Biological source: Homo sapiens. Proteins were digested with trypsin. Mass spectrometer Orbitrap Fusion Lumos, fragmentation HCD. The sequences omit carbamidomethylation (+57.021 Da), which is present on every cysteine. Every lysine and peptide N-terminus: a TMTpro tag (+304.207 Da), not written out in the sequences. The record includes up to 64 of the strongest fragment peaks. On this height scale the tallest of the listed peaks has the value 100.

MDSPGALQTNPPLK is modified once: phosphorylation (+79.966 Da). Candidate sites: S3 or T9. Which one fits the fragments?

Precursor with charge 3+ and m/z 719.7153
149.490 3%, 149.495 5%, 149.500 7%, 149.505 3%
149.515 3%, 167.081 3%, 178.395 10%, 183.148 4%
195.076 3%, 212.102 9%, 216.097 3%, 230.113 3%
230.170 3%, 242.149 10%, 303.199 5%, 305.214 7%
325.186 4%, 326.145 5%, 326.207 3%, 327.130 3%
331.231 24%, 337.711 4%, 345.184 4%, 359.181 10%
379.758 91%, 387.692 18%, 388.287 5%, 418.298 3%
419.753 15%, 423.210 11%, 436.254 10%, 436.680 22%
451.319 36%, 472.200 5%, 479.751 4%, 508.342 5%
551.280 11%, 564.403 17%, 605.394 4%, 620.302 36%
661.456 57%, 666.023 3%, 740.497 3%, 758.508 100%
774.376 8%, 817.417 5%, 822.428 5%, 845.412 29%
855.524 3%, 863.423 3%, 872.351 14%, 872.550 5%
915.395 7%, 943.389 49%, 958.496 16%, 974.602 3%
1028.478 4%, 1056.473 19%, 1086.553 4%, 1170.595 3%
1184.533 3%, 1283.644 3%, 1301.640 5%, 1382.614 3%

With the modification on S3 there is a fit to b5 at 872.351, b6 at 943.389 and b7 at 1056.473; with it on T9 there is not. The modification is placed on S3, which gives MDS[+79.9663]PGALQTNPPLK.

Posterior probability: 0.99
Fragment ions: 212.10 internal-NP, 216.10 internal-TN, 230.11 internal-QT, 242.15 internal-LQ, 305.21 cleaved tag, 331.23 y3²⁺, 379.76 y4²⁺, 436.25 b1, 451.32 y1, 551.28 b2, 564.40 y2, 620.30 b3-H3PO4, 661.46 y3, 740.50 y4-H2O, 758.51 y4, 774.38 b5-H3PO4, 845.41 b6-H3PO4, 855.52 y5-NH3, 872.35 b5, 872.55 y5, 915.40 a6, 943.39 b6, 958.50 b7-H3PO4, 1028.48 a7, 1056.47 b7, 1086.55 b8-H3PO4, 1184.53 b8, 1301.64 b10-H3PO4